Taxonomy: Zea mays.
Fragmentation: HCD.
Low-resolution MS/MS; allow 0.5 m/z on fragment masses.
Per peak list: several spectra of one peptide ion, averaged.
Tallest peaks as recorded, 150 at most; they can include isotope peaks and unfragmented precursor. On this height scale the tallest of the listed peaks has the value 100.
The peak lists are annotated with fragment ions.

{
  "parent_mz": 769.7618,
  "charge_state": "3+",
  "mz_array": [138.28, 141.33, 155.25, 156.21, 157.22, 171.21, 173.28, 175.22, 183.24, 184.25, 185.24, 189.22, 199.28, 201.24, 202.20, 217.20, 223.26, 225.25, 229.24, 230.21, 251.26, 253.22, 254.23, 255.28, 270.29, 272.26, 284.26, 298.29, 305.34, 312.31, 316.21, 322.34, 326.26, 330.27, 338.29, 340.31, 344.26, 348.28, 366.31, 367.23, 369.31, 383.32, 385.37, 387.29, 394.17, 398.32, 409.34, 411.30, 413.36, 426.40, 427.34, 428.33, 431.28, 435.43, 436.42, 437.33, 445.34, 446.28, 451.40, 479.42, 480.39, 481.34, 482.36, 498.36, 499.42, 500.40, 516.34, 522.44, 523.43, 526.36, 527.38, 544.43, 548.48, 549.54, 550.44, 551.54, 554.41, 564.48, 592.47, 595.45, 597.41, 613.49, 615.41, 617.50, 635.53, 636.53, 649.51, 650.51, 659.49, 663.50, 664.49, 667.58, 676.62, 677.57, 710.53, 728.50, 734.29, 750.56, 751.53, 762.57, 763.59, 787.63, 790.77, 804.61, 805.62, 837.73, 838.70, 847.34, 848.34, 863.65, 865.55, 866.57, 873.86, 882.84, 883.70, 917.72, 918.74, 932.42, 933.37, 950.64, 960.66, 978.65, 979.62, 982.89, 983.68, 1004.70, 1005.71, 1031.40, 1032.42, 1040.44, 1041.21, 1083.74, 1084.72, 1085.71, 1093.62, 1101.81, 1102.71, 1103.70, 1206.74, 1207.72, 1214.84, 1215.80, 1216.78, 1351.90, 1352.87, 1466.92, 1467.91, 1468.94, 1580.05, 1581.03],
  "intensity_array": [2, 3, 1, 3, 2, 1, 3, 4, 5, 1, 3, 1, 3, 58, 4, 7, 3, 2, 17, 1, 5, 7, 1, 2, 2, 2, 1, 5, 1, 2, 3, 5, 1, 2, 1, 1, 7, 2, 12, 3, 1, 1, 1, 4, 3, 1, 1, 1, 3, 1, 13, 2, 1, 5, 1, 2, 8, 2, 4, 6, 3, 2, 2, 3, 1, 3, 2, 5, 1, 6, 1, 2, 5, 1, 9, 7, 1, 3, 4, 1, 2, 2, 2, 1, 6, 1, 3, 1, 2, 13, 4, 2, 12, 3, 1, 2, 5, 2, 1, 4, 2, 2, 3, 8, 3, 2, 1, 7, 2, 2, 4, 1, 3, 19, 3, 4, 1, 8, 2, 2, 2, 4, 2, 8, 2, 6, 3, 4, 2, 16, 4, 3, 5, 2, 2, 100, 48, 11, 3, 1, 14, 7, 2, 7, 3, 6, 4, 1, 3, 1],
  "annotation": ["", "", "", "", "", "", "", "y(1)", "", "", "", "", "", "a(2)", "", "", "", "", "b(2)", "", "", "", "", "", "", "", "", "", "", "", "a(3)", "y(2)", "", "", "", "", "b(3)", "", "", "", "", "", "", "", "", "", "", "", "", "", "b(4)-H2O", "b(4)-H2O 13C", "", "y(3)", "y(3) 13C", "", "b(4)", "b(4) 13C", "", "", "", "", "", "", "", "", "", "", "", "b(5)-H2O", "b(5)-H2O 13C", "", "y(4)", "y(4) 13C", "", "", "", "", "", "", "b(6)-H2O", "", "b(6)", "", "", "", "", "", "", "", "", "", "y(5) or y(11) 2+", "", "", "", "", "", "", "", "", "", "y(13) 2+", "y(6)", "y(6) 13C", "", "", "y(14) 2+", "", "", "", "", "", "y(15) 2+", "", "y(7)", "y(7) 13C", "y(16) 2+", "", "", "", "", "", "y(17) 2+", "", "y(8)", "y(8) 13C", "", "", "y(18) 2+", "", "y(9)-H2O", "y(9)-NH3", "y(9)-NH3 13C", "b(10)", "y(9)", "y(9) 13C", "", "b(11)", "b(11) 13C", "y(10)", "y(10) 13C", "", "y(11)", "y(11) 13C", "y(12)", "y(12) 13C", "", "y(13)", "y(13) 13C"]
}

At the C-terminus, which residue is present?
R, arginine.

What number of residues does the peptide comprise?
Number of residues: 20.

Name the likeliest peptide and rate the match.
DLDTVALLDHLPSLQQLLFR (secure)

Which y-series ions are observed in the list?
y1, y2, y3, y4, y6, y7, y8, y9, y10, y11, y12, y13, y14, y15, y16, y17 and y18.

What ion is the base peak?
The ion observed at m/z 1101.81 is y(9). It represents the last 9 residues (PSLQQLLFR), charge 1+.